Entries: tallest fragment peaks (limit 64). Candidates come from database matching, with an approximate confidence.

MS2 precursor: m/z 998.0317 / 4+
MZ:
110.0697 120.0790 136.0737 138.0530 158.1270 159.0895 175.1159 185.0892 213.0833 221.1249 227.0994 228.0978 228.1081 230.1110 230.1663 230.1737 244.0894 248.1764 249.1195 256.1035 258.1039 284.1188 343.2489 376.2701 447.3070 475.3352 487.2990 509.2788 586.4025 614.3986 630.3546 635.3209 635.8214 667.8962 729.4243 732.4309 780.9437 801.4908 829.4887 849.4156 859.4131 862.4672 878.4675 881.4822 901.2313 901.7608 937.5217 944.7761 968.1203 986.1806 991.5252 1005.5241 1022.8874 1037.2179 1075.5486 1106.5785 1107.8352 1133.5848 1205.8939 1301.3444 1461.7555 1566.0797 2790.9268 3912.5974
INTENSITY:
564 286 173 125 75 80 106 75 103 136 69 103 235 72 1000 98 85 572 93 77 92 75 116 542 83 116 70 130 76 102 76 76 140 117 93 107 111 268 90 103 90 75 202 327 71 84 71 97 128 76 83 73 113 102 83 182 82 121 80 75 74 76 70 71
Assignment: (tmt)-LFYLDPDTQK(tmt)LDFSSAEPEVK(tmt)PFEEK(tmt) (probable, 90%)
Modifications: a TMT 6/10/11-plex tag on the N-terminus, a TMT 6/10/11-plex tag on K10, a TMT 6/10/11-plex tag on K21 and a TMT 6/10/11-plex tag on K26 | Elemental formula: C174[13C]16H290N34[15N]4O54 | Monoisotopic mass: 3988.1533 Da | Precursor error: -13.9 ppm | Matched intensity: 33% | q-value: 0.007 | Protein: Dedicator of cytokinesis protein 9 (Dock9, Q8BIK4) | Organism: Mus musculus | Stretches of unproven order: F2-D5, P6-E17, P18-E19, V20-K21, P22-E25
Matched peaks:
- 376.2701: y1
- 878.4675: y5
- 667.8962: y7 2+
- 780.9437: y9 2+
- 343.2489: b1
- 881.4822: b5
- 487.2990: y2-H2O
- 1075.5486: b7-H2O
- 120.0790: imm. F
- 136.0737: imm. Y
- 230.1663: intact tag

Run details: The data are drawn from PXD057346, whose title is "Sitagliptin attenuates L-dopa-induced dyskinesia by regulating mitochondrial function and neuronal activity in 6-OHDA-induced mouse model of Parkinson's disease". The biological material was derived from Mus musculus. The sample: run type: fraction series; material: striatum; mixed conditions: vehicle + L-dopa and sitagliptin + L-dopa; fraction: fraction 07. Digested with trypsin. Spectra were acquired by HCD fragmentation; the instrument was Orbitrap Exploris 240.